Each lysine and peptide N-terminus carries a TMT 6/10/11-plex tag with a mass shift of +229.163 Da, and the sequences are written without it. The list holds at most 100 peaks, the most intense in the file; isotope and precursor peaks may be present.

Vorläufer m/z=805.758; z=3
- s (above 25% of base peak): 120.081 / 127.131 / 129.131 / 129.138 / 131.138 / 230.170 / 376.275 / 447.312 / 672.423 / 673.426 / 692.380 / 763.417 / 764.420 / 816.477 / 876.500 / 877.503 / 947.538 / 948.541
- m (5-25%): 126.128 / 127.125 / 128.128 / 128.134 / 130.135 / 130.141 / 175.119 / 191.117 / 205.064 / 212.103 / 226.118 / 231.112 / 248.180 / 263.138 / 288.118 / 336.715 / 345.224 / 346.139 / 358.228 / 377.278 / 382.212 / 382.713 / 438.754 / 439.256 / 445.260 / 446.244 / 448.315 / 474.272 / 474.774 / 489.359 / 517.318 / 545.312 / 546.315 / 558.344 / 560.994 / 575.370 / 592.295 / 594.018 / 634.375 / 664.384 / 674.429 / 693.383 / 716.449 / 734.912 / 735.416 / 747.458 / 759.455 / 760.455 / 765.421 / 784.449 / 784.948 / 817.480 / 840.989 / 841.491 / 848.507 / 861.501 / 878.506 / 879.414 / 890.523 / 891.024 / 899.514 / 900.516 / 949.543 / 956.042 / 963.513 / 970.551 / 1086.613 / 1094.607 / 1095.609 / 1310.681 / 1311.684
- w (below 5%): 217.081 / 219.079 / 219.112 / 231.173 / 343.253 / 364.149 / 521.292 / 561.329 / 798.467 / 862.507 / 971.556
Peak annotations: b5+ 763.42 | y4+ 672.42 | intact tag 230.17 | b6+ 876.50 | b7+ 947.54 | b5+ isotope 764.42 | y1+ 376.28 | b4+ 692.38 | y4+ isotope 673.43 | b7+ isotope 948.54 | y2+ 447.31 | reporter 129.14 | b6+ isotope 877.50 | Imm-F 120.08 | reporter 127.13 | reporter 129.13 | reporter 131.14 | y6+ 816.48 | reporter 130.14 | reporter 128.13 | reporter 130.14 | reporter 128.13 | b3+ 545.31 | reporter 126.13 | b4+ isotope 693.38 | reporter 127.13 | y3+ 575.37 | y6+ isotope 817.48 | y5+ 759.46 | y7-CH4SO+ 899.51 | PQ internal 226.12 | y4++ 336.72 | b8+ 1094.61 | b2+ 446.24 | y8-CH4SO+ 970.55 | y1+ isotope 377.28 | y2+ isotope 448.32 | b7+ 2nd isotope 949.54 | b5+ 2nd isotope 765.42 | FA-CO internal 191.12 | b6+ 2nd isotope 878.51 | y4+ 2nd isotope 674.43 | a6+ 848.51 | M(ox)G internal 205.06 | y7-CH4SO+ isotope 900.52 | y3-NH3+ 558.34 | TDA internal 288.12 | b10+ 1310.68 | y7+ 963.51 | y5+ isotope 760.46 | b8+ isotope 1095.61 | b3+ isotope 546.32 | FTD-H2O internal 346.14 | a3+ 517.32 | a4+ 664.38 | b10+ isotope 1311.68 | FA internal 219.11 | y8-CH4SO+ isotope 971.56 | intact tag isotope 231.17 | AM(ox) internal 219.08 | y6-H2O+ 798.47 | TD internal 217.08 | FTD internal 364.15
Best candidate: ESVFAIAFTDAAM(ox)GSPQAK [99%]
Molecular formula: C102[13C]8H173N23[15N]2O33S | Theoretical neutral mass: 2414.2557 Da | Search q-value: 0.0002 | Protein match: FAM172 family protein homolog CG10038 (CG10038, Q95RN0) | Measured neutral mass: 2414.252 Da

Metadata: Sample organism: Drosophila melanogaster. Sample details: run type: fraction series; strain: w1118; material: thorax (skeletal muscle), male; mixed conditions: age 1 week and 8 weeks; fraction: 1. Digestion of the proteins employed trypsin. Tandem mass spectra were obtained on Orbitrap Fusion by means of HCD fragmentation.